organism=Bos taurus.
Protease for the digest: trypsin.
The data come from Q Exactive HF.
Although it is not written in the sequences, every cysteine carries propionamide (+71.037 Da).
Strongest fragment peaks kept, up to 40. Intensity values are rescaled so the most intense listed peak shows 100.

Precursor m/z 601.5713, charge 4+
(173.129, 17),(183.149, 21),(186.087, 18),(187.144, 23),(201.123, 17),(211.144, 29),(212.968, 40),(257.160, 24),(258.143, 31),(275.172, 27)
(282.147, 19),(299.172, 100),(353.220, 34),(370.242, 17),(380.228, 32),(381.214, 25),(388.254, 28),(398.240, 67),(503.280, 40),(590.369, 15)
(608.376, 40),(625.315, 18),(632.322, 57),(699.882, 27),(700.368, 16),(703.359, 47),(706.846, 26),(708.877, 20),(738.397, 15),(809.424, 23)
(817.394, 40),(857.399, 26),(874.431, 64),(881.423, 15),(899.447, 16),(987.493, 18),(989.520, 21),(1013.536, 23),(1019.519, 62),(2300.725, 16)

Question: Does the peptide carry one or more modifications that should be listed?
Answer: No, nothing to report.

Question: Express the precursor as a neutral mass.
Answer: 2402.256 Da, i.e. (m/z − 1.00728) × 4.

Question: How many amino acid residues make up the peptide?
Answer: Its length is 23 residues.

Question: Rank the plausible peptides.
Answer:
- QGLVPLVNSVHGSQLGNAEDLQK [99%]

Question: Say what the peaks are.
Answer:
275.172 → y2
388.254 → y3
503.280 → y4
632.322 → y5
703.359 → y6
817.394 → y7
874.431 → y8
987.493 → y9
186.087 → b2
299.172 → b3
398.240 → b4
608.376 → b6
708.877 → b14++
257.160 → y2-H2O
258.143 → y2-NH3
370.242 → y3-H2O
857.399 → y8-NH3
282.147 → b3-NH3
380.228 → b4-H2O
381.214 → b4-NH3
590.369 → b6-H2O
699.882 → b14-H2O++
700.368 → b14-NH3++
183.149 → int(PL-CO)
211.144 → int(PL)

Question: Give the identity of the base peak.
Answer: m/z 299.172 is due to b3, that is, the first 3 residues (QGL), charge 1+.

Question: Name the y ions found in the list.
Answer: y2, y3, y4, y5, y6, y7, y8 and y9.

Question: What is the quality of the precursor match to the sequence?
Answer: The computed m/z is 601.5711; the error is therefore +0.3 ppm.